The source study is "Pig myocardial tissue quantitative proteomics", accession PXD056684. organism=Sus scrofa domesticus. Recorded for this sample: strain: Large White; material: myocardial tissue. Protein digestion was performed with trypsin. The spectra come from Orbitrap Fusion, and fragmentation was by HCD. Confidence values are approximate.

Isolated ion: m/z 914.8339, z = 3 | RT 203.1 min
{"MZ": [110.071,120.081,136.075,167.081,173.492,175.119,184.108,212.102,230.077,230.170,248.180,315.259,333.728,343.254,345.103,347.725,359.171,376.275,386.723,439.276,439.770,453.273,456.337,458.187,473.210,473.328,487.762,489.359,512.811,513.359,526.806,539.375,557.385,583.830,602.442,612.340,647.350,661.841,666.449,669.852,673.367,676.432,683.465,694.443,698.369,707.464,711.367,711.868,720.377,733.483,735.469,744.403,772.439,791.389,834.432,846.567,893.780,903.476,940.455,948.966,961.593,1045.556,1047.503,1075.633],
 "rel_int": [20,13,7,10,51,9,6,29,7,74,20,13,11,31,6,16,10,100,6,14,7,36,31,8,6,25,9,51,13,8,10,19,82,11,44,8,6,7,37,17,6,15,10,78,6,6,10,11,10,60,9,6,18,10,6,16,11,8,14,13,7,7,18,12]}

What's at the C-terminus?
K (lysine).

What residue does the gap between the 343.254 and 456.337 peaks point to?
A residue mass of 113.084, that of leucine or isoleucine (L/I), matches the observed gap of 113.083.

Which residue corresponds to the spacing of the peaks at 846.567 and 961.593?
That is a gap of 115.026, so it matches aspartate (D) (residue mass 115.027).

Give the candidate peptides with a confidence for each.
* [TMT6plex]-IITHPNFNGN[Deamidated]TLDNDIMLIK[TMT6plex] [0.90]
* [TMT6plex]-IITHPNFN[Deamidated]GNTLDNDIMLIK[TMT6plex] [0.05]

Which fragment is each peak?
imm H (110.07), imm F (120.08), PN-CO internal (184.11), PN internal (212.10), DN internal (230.08), cleaved tag (230.17), a1 (315.26), b1 (343.25), DND internal (345.10), b4²⁺ (347.73), PNF internal (359.17), y1 (376.28), b6²⁺ (453.27), b2 (456.34), LDND internal (458.19), PNFN internal (473.21), y2 (489.36), b7²⁺ (526.81), b3-H2O (539.38), b3 (557.39), b8²⁺ (583.83), y3 (602.44), b9²⁺ (612.34), a4 (666.45), b10²⁺ (669.85), b4-H2O (676.43), b4 (694.44), b11-H2O²⁺ (711.37), b11-NH3²⁺ (711.87), b11²⁺ (720.38), y4 (733.48), b13²⁺ (834.43), y5 (846.57), b15-NH3²⁺ (940.46), b15²⁺ (948.97), y6 (961.59), y7 (1075.63)